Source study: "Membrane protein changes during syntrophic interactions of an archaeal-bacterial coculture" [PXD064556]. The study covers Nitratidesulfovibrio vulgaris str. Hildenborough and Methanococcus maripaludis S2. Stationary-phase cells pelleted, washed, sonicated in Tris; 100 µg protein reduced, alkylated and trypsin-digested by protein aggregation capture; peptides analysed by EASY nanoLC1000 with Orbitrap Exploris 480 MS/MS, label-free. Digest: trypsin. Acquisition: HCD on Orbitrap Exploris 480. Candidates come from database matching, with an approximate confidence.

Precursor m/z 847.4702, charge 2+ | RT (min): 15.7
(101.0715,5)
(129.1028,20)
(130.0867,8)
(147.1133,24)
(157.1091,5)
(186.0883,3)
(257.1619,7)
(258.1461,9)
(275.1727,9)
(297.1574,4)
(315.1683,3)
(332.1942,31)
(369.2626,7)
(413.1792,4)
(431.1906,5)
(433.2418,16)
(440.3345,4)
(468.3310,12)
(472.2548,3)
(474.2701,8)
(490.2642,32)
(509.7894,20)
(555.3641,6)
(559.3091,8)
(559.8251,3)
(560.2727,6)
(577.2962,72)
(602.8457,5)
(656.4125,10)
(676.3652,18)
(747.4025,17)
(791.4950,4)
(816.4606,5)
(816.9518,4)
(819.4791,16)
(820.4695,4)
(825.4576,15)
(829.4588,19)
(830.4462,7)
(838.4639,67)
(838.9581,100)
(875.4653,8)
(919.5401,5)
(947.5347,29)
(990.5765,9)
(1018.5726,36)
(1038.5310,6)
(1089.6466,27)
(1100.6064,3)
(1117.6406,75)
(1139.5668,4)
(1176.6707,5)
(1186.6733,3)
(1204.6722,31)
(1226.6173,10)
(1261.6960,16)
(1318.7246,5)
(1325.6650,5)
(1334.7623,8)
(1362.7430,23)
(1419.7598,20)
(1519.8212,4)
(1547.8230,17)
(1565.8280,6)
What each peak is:
- 147.1133: y1
- 275.1727: y2
- 332.1942: y3
- 433.2418: y4
- 490.2642: y5
- 577.2962: y6
- 676.3652: y7
- 747.4025: y8
- 875.4653: y9
- 1038.5310: y10
- 1139.5668: y11
- 1226.6173: y12
- 1325.6650: y13
- 369.2626: b3
- 468.3310: b4
- 555.3641: b5
- 656.4125: b6
- 819.4791: b7
- 947.5347: b8
- 474.2701: b8(2+)
- 1018.5726: b9
- 509.7894: b9(2+)
- 1117.6406: b10
- 1204.6722: b11
- 602.8457: b11(2+)
- 1261.6960: b12
- 1362.7430: b13
- 1419.7598: b14
- 1547.8230: b15
- 129.1028: y1-18
- 130.0867: y1-17
- 257.1619: y2-18
- 258.1461: y2-17
- 315.1683: y3-17
- 472.2548: y5-18
- 560.2727: y6-17
- 1519.8212: y15-18
- 1100.6064: b10-17
- 1186.6733: b11-18
- 440.3345: a4
- 919.5401: a8
- 990.5765: a9
- 1089.6466: a10
- 1176.6707: a11
- 838.4639: p-18(2+)
- 838.9581: p-17(2+)
- 186.0883: internal GQ
- 101.0715: imm(Q)
Peptide matches:
- RVIVSTYQAVSGTGQK (secure, 99%)
Formula: C73H124N22O24
Mass error: +5.9 ppm
Protein's organism: Nitratidesulfovibrio vulgaris
Observed mass: 1692.926 Da
Order taken from the database: R1-I3